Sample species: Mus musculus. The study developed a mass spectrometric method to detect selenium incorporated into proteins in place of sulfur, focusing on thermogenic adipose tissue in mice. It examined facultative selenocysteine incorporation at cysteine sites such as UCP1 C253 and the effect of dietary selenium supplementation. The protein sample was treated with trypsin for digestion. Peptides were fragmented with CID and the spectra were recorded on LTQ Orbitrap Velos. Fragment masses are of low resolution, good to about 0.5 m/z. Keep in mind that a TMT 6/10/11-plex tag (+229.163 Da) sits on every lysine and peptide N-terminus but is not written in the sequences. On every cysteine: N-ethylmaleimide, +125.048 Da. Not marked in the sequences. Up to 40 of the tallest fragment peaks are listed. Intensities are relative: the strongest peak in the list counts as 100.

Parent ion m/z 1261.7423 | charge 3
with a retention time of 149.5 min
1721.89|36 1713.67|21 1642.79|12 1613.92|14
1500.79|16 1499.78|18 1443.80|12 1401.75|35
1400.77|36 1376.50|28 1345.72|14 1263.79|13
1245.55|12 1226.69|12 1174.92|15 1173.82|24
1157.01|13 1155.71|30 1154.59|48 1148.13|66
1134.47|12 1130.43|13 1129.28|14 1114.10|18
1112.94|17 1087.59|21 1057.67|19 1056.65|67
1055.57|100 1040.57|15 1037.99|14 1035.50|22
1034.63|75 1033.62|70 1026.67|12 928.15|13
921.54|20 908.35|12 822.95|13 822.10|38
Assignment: LPPNVVAIPDVVQAATGADILVFVVPHQFIGK (very likely, 90%)
Theoretical neutral mass: 3782.1904 Da
Precursor mass error: +3.9 ppm
Bonds covered: 9 of 31
Neutral mass: 3782.205 Da
Residues the ladder does not order: L1-I8, P9-D10, Q13-A14, A15-T16, G17-L21, F23-V24, P26-K32
Labelled peaks:
  1055.57 y7
  1154.59 y8
  1400.77 y10
  1499.78 y11
  1033.62 b8
  1245.55 b10
  1443.80 b12
  1642.79 b14
  822.10 b14 2+
  908.35 b16 2+
  1026.67 y17-H2O 2+
  1056.65 y7 13C
  1155.71 y8 13C
  1401.75 y10 13C
  1500.79 y11 13C